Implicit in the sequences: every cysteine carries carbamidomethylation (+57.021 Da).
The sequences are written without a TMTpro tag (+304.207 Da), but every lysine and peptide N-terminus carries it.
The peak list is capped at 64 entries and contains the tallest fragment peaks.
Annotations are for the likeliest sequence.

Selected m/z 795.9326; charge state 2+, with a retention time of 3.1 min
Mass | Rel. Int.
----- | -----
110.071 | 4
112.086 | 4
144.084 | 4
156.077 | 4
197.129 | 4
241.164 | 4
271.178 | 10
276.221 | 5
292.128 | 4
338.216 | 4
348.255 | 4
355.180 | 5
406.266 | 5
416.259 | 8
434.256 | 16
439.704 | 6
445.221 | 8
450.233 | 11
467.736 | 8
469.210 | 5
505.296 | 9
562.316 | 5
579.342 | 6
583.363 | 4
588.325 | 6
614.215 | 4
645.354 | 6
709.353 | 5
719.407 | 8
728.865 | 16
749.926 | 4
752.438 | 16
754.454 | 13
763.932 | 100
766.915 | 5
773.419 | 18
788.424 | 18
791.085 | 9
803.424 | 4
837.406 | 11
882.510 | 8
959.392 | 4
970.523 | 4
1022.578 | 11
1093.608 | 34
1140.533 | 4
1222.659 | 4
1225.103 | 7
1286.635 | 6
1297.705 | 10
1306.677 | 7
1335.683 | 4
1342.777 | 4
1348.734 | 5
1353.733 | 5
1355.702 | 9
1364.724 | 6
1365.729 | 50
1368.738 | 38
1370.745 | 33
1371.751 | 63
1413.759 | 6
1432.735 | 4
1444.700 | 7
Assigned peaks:
ion	m/z
immonium R-NH3	112.09
y2-NH3	271.18
a1	406.27
y3	416.26
b1	434.26
b2	505.30
b3	562.32
b4-CH4SO	645.35
b4	709.35
y6	754.45
prec-CH4SO++	763.93
b5	837.41
y7	882.51
y9-CH4SO	1022.58
y10-CH4SO	1093.61
b9-NH3	1286.64
Best match: EAGM(+15.99)QPQLQIR, 0.90
PTMs: oxidation on M4
Error: -0.9 ppm
Intensity explained: 35%
Bonds covered: 6 of 10
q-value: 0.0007
Source protein: Hypoxia up-regulated protein 1 (HYOU1, Q9Y4L1)
Taxon: Homo sapiens
Order not fixed by the main ion series: P6-L8, Q9-R11

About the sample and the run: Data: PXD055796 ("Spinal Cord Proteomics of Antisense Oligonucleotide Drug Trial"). The sample was sourced from Homo sapiens. The sample was digested using trypsin. Run on Orbitrap Astral, fragmented with HCD.